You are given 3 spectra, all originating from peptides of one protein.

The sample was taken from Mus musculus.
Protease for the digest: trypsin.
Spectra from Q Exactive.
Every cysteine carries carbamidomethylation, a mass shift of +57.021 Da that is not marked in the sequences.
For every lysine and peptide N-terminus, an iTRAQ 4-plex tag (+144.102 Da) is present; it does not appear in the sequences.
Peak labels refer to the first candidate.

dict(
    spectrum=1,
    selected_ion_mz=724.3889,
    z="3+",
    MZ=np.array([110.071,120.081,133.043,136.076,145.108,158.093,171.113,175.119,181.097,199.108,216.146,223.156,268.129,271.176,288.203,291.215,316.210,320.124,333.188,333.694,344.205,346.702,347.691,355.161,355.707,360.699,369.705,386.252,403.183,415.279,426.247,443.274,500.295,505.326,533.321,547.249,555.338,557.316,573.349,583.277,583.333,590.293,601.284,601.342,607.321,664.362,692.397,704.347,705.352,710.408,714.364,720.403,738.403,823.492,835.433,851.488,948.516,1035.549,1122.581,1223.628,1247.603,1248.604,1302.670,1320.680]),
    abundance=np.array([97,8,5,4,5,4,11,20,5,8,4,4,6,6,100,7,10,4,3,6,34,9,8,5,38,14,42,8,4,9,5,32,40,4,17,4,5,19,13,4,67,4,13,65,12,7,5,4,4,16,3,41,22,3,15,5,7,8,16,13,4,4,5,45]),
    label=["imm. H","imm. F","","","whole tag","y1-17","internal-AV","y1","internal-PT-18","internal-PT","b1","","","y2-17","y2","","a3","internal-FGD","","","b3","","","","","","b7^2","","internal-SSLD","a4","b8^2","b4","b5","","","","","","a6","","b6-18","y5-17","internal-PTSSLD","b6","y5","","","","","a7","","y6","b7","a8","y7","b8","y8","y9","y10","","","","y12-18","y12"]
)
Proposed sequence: AGAVGTHLPTSSLDIFGDLR
Certainty: 99%

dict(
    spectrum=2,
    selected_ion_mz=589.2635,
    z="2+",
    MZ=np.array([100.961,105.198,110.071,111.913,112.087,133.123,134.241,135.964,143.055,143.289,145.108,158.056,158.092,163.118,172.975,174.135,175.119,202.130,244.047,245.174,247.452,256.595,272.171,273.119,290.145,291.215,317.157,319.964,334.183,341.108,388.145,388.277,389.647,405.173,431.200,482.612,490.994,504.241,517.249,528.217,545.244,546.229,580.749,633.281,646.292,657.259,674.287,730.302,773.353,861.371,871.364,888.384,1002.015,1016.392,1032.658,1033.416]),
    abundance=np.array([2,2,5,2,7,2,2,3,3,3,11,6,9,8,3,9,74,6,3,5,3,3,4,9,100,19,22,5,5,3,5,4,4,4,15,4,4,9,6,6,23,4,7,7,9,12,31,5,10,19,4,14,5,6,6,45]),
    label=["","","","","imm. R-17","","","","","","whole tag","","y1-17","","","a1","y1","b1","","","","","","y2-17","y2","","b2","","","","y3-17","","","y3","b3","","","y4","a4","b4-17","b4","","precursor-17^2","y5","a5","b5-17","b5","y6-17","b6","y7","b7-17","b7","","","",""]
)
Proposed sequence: GDNNEVDDR
Certainty: 99%

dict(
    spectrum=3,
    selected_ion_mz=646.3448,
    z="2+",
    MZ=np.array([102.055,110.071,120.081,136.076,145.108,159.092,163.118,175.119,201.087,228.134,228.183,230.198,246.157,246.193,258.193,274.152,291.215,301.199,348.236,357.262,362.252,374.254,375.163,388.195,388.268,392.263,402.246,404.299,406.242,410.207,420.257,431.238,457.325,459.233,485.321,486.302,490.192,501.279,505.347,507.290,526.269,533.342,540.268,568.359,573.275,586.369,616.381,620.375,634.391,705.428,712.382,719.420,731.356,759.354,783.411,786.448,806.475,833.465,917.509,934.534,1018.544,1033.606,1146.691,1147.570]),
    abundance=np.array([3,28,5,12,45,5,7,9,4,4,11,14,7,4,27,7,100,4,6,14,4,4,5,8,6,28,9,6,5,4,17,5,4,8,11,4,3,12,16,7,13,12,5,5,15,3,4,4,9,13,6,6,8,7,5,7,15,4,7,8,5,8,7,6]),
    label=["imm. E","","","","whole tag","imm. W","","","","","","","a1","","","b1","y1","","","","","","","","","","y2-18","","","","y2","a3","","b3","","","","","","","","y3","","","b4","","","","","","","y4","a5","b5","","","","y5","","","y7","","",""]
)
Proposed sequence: EGQNWLEK
Certainty: 99%

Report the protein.
Signal peptidase complex catalytic subunit SEC11C (Sec11c, Q9D8V7).

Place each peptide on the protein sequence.
AGAVGTHLPTSSLDIFGDLR (4-23), GDNNEVDDR (127-135), EGQNWLEK (140-147).

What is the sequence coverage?
Coverage: 37 of 192 residues, 19%.